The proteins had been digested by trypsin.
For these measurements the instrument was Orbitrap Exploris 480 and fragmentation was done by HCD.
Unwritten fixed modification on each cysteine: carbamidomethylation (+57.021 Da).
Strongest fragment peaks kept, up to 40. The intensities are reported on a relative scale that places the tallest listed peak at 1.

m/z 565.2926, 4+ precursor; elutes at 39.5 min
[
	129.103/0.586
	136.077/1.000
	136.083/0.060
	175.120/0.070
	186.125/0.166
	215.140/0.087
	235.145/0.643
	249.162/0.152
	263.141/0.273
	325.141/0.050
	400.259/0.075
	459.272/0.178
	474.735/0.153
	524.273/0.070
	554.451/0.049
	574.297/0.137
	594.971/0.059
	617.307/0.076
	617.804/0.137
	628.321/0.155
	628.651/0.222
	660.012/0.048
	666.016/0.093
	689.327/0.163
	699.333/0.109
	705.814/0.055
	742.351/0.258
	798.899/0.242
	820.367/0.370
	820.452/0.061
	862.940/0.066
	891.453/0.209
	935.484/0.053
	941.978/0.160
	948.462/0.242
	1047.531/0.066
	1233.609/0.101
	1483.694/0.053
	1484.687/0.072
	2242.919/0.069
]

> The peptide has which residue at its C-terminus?
It is arginine (R).

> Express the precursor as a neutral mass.
2257.141 Da, i.e. (m/z − 1.00728) × 4.

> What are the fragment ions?
175.12 y1; 459.27 y4; 574.30 y5; 689.33 y6; 820.37 y7; 948.46 y8; 474.74 y8²⁺; 1047.53 y9; 524.27 y9²⁺; 1233.61 y11; 617.31 y11²⁺; 1483.69 y13; 742.35 y13²⁺; 798.90 y14²⁺; 862.94 y15²⁺; 891.45 y16²⁺; 941.98 y17²⁺; 628.32 y17³⁺; 666.02 y18³⁺; 263.14 b2; 235.15 a2; 186.13 internal-GK; 215.14 internal-IT; 400.26 internal-ITGK; 136.08 immonium Y; 628.65 y17³⁺ iso1; 1484.69 y13 iso1

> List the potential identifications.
{"VYITGKLSYGEVKMDDGQVR": "99%"}

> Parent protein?
Single-stranded DNA-binding protein, mitochondrial (LOC113508427, A0A7E5X262), residues 107 to 126.